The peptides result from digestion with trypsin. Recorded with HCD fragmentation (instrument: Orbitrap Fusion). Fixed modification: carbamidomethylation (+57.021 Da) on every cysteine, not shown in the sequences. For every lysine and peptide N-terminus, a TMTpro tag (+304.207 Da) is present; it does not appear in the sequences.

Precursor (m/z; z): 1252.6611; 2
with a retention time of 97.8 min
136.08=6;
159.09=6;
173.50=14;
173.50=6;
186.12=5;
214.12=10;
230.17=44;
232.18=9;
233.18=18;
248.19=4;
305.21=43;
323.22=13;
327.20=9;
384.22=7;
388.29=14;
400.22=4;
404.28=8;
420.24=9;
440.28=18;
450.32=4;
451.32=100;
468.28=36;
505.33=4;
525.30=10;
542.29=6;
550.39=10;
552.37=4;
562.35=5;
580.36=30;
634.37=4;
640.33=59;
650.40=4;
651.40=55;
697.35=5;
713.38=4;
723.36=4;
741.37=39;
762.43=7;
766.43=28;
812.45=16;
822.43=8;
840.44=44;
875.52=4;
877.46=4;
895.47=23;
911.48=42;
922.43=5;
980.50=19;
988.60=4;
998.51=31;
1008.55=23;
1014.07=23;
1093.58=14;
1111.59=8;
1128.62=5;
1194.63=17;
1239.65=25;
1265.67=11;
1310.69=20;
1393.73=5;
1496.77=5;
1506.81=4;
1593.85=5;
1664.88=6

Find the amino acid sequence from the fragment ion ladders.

Precursor neutral mass is 2503.308 Da (m/z 1252.6611, charge state 2+).

y series, read from the C-terminus, beginning at water plus a proton (19.018):
y1 451.32: +432.30 = K(+304.21)
y2 580.36: +129.04 = E
y3 651.40: +71.04 = A
y4 766.43: +115.03 = D
y5 895.47: +129.04 = E
y6 1008.55: +113.08 = L/I
y7 1194.63: +186.08 = W
y8 1265.67: +71.04 = A
y9 1393.73: +128.06 = Q
y10 1506.81: +113.08 = L/I
y11 1593.85: +87.04 = S
y12 1664.88: +71.03 = A
Last y ion to whole peptide (MH+): 839.43 = an unassigned stretch

b series, N-terminal residue first, counted from a proton (1.007):
b1 468.28: +467.27 = Y with the terminal +304.21
b2 525.30: +57.02 = G
b3 640.33: +115.03 = D
b4 741.37: +101.04 = T
b5 840.44: +99.07 = V
b6 911.48: +71.04 = A
b7 998.51: +87.03 = S
b8 1111.59: +113.08 = L/I
b9 1239.65: +128.06 = Q
b10 1310.69: +71.04 = A
b11 1496.77: +186.08 = W

We match the spectrum to YGDTVASLQAWLEDAEK, calculated mass 2503.309 Da. Note that the steps do not separate L from I.

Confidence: 0.99
Fragment annotation: [(451.32, "y1"), (580.36, "y2"), (651.40, "y3"), (766.43, "y4"), (895.47, "y5"), (1008.55, "y6"), (1194.63, "y7"), (1265.67, "y8"), (1393.73, "y9"), (1506.81, "y10"), (1593.85, "y11"), (1664.88, "y12"), (468.28, "b1"), (525.30, "b2"), (640.33, "b3"), (741.37, "b4"), (840.44, "b5"), (911.48, "b6"), (998.51, "b7"), (1111.59, "b8"), (1239.65, "b9"), (1310.69, "b10"), (1496.77, "b11"), (562.35, "y2-H2O"), (634.37, "y3-NH3"), (877.46, "y5-H2O"), (723.36, "b4-H2O"), (822.43, "b5-H2O"), (980.50, "b7-H2O"), (1093.58, "b8-H2O"), (440.28, "a1"), (713.38, "a4"), (812.45, "a5"), (400.22, "int(ASLQ)"), (136.08, "imm(Y)"), (159.09, "imm(W)"), (305.21, "tag ion")]